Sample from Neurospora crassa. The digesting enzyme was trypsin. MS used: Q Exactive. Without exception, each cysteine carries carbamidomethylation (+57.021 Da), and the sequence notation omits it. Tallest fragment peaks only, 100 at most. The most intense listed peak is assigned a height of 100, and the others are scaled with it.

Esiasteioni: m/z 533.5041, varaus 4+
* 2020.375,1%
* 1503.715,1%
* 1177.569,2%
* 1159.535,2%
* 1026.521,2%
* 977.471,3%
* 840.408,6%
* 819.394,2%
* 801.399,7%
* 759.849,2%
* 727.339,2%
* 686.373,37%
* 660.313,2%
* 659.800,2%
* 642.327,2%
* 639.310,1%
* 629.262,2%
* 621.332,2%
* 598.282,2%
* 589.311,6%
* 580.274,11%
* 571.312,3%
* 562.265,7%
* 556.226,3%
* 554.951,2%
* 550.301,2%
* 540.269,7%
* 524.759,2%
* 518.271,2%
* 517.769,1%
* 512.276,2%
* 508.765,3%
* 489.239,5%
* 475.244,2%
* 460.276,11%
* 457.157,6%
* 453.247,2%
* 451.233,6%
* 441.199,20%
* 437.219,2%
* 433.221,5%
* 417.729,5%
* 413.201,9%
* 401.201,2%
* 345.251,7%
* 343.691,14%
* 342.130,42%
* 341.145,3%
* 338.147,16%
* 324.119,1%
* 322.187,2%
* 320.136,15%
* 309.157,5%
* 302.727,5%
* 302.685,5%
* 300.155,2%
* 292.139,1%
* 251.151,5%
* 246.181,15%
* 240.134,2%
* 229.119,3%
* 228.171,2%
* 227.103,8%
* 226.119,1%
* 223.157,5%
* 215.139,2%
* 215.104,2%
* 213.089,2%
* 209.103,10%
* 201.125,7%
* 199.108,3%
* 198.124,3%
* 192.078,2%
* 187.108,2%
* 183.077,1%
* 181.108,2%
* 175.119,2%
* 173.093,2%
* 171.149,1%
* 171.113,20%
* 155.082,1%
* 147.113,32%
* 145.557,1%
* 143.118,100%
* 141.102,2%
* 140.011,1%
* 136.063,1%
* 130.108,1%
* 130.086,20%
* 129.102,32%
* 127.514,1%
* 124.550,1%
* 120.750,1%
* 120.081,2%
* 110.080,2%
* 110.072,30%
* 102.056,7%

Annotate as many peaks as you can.
143.118 [a2+]; 342.130 [internal-DPE]; 686.373 [y6+]; 129.102 [y1-H2O+]; 147.113 [y1+]; 110.072 [H immonium]; 130.086 [y1-NH3+]; 171.113 [b2+]; 441.199 [internal-VDPE]; 338.147 [internal-EAH]; 320.136 [internal-EAH-H2O]; 246.181 [y2+]; 343.691 [y6++]; 460.276 [y4+]; 209.103 [internal-AH]; 227.103 [internal-PE]; 102.056 [E immonium]; 345.251 [y3+]; 201.125 [internal-VE-CO]; 801.399 [y7+]; 540.269 [internal-PEDVV]; 451.233 [internal-EAHL]; 457.157 [internal-DPED]; 251.151 [internal-HL]; 223.157 [internal-HL-CO]; 229.119 [internal-VE]; 571.312 [y5-H2O+]; 199.108 [internal-PE-CO]; 215.104 [internal-VD]; 300.155 [b3+]; 181.108 [internal-AH-CO]; 322.187 [internal-AHL]; 401.201 [y7++]; 621.332 [b6+]; 187.108 [internal-VD-CO]; 213.089 [internal-DP]; 1026.521 [y10-H3PO4+]; 642.327 [y12-H3PO4++]; 228.171 [y2-H2O+]; 324.119 [internal-DPE-H2O]

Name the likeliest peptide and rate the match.
AVEAHLEKEGS[Phospho]VDPEDVVK [99%]

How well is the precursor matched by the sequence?
Against the calculated m/z of 533.5043, the error is -0.4 ppm.